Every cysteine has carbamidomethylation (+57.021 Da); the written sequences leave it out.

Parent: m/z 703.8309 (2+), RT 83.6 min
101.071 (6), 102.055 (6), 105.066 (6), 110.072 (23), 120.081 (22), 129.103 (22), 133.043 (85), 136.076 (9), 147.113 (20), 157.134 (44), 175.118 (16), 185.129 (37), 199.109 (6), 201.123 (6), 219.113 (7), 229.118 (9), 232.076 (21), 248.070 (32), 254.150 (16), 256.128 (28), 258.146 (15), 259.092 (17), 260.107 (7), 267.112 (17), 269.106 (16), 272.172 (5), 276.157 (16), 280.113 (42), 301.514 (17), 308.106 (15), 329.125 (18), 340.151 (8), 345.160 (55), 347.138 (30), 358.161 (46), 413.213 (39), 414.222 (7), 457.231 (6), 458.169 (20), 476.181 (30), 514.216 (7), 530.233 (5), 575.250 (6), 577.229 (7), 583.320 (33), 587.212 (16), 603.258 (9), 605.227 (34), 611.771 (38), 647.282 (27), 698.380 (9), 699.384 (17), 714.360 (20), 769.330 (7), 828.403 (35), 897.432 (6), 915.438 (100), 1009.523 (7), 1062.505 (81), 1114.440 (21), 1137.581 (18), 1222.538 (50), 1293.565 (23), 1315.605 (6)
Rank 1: IACFSNMGLHEK 99%
Mods: only the fixed ones | Formula: C60H95N17O18S2 | Theoretical neutral mass: 1405.6482 Da | Mass error: -0.7 ppm | Intensity explained: 62% | Backbone bonds with an ion: 10 of 11 | Source protein: Zinc finger CCCH-type containing 7A (ZC3H7A, A0A8V0ZLR8) | Species: Gallus gallus | Observed mass: 1405.647 Da | Residues the ladder does not order: G8-L9
Assignments: 915.438 y8 | 133.043 Imm-C(cam) | 1062.505 y9 | 345.160 b3 | 1222.538 y10 | 157.134 a2 | 280.113 internal-CF-CO | 413.213 y3 | 611.771 y10^2 | 185.129 b2 | 828.403 y7 | 583.320 y5 | 647.282 y11^2 | 110.072 Imm-H | 1293.565 y11 | 120.081 Imm-F | 129.103 y1-H2O | 232.076 internal-AC | 147.113 y1 | 714.360 y6 | 276.157 y2 | 308.106 internal-CF | 258.146 y2-H2O | 603.258 y10-NH3^2 | 897.432 y8-H2O | 102.055 Imm-E

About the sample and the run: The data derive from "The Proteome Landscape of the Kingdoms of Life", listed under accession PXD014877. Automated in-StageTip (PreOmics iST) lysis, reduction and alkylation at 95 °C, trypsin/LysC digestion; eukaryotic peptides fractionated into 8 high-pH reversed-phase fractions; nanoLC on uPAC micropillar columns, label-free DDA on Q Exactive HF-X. Sample conditions: organism: Gallus gallus; fraction: high-pH fraction 7. The peptides come from proteins digested with trypsin. Fragmentation was done with HCD.